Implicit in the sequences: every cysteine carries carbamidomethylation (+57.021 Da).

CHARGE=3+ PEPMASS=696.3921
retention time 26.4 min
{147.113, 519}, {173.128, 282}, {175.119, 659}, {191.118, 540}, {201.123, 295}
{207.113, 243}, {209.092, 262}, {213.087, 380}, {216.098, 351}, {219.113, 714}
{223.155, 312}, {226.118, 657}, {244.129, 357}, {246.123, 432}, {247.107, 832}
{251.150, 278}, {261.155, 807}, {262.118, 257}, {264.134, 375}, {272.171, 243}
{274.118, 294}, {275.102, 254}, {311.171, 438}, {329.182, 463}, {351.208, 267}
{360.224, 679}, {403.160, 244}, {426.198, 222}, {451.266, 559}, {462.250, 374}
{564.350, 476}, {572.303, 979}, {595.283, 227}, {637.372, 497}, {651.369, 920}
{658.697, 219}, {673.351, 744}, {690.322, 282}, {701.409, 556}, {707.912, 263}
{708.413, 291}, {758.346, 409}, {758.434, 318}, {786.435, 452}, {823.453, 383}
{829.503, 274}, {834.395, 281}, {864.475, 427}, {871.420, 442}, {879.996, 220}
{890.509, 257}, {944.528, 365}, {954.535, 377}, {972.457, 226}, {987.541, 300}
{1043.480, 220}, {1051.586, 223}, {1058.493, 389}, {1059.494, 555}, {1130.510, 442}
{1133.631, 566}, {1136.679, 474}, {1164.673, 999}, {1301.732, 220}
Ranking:
* ISQILNREPLHITPDVNK, almost certain, 99%
Elemental formula: C92H155N27O28; Monoisotopic mass: 2086.1535 Da; Error: +0.5 ppm; Backbone bonds with an ion: 13 of 17; Protein: GTP cyclohydrolase 1 type 2 homolog (VSAL_I0840, B6EHM5); Neutral mass: 2086.154 Da; Stretches of unproven order: L5-E8, P14-D15
Fragment annotation: y1 = 147.11, a2 = 173.13, b2 = 201.12, int. PD = 213.09, int. SQ = 216.10, int. LH-CO = 223.16, y2-NH3 = 244.13, int. LH = 251.15, y2 = 261.16, b3-H2O = 311.17, b3 = 329.18, y3 = 360.22, int. PDVN = 426.20, y8++ = 462.25, y5 = 572.30, b11++ = 651.37, y17+++ = 658.70, y6 = 673.35, b12++ = 707.91, b12++ isotope = 708.41, b13++ = 758.43, y7 = 786.44, y14++ = 823.45, b15++ = 864.48, y15++ = 880.00, b8 = 954.54, y17++ = 987.54, b9 = 1051.59, y10 = 1133.63, a10 = 1136.68, b10 = 1164.67, b11 = 1301.73
Probably co-isolated: QYQSFENDMDKHIYLR, charge 3, m/z 696.33; its peaks: y1 = 175.12, y3 = 451.27, y4 = 564.35, y5 = 701.41, y6 = 829.50, y7 = 944.53

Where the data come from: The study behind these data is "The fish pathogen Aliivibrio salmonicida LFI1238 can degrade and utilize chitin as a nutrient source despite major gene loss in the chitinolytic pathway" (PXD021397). Sample origin: Aliivibrio salmonicida LFI1238. Recorded for this sample: strain: LFI1238; medium: minimal medium with 1% beta-chitin as sole carbon source; time: mid-exponential phase. The digestion used trypsin. MS2 spectra: HCD, acquired on Q Exactive.